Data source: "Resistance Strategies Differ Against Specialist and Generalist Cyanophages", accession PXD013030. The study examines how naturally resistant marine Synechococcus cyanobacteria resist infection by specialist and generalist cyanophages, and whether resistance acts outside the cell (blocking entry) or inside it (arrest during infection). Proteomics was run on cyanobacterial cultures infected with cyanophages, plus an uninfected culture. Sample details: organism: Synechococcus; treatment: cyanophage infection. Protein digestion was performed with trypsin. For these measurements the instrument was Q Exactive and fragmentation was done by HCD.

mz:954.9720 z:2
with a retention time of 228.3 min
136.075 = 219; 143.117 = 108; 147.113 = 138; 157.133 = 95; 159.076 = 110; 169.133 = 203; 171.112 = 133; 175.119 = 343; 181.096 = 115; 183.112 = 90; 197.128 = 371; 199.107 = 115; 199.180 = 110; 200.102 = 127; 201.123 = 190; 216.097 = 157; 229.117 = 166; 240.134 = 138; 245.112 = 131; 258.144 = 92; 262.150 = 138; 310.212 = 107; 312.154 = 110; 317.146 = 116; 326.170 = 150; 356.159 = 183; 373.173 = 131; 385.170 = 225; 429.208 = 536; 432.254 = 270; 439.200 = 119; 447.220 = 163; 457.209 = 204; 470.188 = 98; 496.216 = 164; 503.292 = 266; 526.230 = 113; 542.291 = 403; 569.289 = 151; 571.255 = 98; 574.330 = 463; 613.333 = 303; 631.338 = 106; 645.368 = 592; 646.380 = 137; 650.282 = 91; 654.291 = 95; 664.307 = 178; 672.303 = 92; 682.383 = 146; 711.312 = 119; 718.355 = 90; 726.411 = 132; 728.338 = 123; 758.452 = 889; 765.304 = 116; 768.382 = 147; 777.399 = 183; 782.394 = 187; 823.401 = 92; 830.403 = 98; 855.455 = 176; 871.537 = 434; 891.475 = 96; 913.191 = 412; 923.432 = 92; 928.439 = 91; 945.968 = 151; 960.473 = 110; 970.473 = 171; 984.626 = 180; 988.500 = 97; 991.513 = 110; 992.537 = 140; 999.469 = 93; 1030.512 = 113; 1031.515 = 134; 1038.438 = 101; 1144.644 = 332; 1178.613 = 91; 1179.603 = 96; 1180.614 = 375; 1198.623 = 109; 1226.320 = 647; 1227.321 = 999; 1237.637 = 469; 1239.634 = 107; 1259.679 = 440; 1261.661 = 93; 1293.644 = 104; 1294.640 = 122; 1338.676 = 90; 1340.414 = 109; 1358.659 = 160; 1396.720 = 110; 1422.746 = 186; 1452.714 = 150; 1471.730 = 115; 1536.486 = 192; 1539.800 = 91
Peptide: LDSGNYDC[Carbamidomethyl]LILAAAGLSR
Confidence: firm, 99%
Mods: carbamidomethylation on C8
Chemical formula: C81H133N23O28S
Theoretical neutral mass: 1907.9411 Da
Precursor mass error: -6.1 ppm
Bond coverage: 14 of 17
Neutral mass: 1907.929 Da
Order not shown by the fragments: L1-D2, S3-G4, G15-L16
Fragment ions: 136.075: Y immonium; 175.119: y1; 200.102: int. AAG; 201.123: a2; 229.117: b2; 240.134: int. GLS-H2O; 258.144: int. GLS; 262.150: y2; 373.173: b4; 432.254: y4; 470.188: b5-NH3; 503.292: y5; 574.330: y6; 645.368: y7; 650.282: b6; 758.452: y8; 765.304: b7; 871.537: y9; 945.968: prec-H2O++; 984.626: y10; 1038.438: b9; 1144.644: y11; 1259.679: y12; 1422.746: y13